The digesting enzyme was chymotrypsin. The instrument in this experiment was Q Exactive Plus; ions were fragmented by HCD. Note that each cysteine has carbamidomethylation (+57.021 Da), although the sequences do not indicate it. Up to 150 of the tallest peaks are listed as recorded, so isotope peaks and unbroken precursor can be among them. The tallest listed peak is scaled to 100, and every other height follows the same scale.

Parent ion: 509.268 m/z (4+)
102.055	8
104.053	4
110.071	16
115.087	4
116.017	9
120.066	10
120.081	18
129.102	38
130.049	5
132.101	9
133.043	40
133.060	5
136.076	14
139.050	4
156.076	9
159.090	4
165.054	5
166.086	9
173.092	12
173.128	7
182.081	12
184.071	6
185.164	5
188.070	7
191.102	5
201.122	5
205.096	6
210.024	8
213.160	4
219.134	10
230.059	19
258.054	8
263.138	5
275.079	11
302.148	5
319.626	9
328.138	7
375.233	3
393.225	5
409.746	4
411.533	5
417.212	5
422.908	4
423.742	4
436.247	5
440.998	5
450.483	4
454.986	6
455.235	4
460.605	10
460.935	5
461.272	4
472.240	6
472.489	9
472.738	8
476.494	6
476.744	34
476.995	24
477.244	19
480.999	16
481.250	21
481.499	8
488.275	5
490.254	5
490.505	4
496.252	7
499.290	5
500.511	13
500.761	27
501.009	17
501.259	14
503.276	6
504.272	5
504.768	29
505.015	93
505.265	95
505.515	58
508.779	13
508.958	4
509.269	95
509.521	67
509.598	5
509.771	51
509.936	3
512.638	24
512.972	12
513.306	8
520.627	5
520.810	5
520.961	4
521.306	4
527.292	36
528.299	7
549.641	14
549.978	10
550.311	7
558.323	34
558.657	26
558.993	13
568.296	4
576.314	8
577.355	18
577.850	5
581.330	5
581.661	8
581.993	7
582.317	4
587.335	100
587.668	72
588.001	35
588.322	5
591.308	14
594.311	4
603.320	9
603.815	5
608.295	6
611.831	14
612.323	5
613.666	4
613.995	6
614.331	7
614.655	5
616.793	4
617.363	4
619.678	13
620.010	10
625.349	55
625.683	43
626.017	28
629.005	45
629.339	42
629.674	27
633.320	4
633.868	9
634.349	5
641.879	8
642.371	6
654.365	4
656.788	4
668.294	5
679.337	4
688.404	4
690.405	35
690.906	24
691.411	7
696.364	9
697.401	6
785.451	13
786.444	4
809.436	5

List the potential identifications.
#1 CNSHRPELVRPALERSL | strong

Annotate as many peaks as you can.
587.34 [y15^3]; 509.27 [prec^4]; 505.27 [prec-17^4 isotope]; 505.02 [prec-17^4]; 587.67 [y15^3 isotope]; 509.52 [prec^4 isotope]; 505.52 [prec-17^4 2nd isotope]; 625.35 [y16^3]; 509.77 [prec^4 2nd isotope]; 625.68 [y16^3 isotope]; 133.04 [a1]; 588.00 [y15^3 2nd isotope]; 690.41 [y12^2]; 558.32 [y14^3]; 504.77 [prec-18^4]; 626.02 [y16^3 2nd isotope]; 558.66 [y14^3 isotope]; 690.91 [y12^2 isotope]; 512.64 [y13^3]; 577.36 [y10^2]; 110.07 [immonium H]; 558.99 [y14^3 2nd isotope]; 785.45 [y7]; 512.97 [y13^3 isotope]; 275.08 [b2]; 219.13 [y2]; 460.61 [y12^3]; 132.10 [y1]; 319.63 [b5-17^2]; 641.88 [y11^2]; 102.06 [immonium E]; 513.31 [y13^3 2nd isotope]; 258.05 [b2-17]; 328.14 [b5^2]; 691.41 [y12^2 2nd isotope]; 520.81 [y9^2]; 201.12 [y2-18]; 460.94 [y12^3 isotope]; 504.27 [y4]; 185.16 [internal LV-28]; 393.23 [y7^2]; 417.21 [b10^3]; 616.79 [b10-17^2]; 213.16 [internal LV]; 461.27 [y12^3 2nd isotope]; 617.36 [y5]; 688.40 [y6]; 375.23 [y3]